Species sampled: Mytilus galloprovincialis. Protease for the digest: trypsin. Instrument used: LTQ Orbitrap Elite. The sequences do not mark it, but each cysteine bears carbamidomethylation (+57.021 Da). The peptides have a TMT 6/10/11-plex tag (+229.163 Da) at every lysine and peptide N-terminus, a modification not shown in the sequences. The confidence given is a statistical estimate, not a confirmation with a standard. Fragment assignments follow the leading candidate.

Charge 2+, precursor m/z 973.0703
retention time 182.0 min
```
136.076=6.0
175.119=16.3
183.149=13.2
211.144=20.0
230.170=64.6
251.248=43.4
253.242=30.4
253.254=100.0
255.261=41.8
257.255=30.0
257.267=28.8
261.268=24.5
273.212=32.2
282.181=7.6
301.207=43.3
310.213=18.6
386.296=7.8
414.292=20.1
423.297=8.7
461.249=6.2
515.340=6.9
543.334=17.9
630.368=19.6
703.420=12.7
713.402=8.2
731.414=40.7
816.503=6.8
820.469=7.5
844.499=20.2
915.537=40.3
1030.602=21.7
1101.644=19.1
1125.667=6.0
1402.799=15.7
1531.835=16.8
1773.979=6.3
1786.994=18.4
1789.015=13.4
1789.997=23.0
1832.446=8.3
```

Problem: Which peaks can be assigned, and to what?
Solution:
y1 175.119
y4 461.249
y7 820.469
y9 1030.602
y10 1101.644
y13 1402.799
y14 1531.835
b1 301.207
b2 414.292
b3 543.334
b4 630.368
b5 731.414
b6 844.499
b7 915.537
b9 1125.667
b5-H2O 713.402
a1 273.212
a2 386.296
a3 515.340
a5 703.420
a6 816.503
int PI-CO 183.149
int PI 211.144
int IAP 282.181
int PIV 310.213
int PIVI 423.297
whole tag 230.170

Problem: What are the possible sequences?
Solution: ALESTIAPIVIFATNR
Match probability: 0.99
Other candidates: none

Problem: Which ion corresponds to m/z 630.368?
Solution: The peak at m/z 630.368 is assigned to b4, which represents the first 4 residues (ALES), charge 1+.

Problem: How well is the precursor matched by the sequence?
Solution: Expected m/z 973.0696; deviation +0.7 ppm.

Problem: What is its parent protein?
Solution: RuvB-like helicase (MGAL_10B093938, A0A8B6CPS6), residues 318 to 333.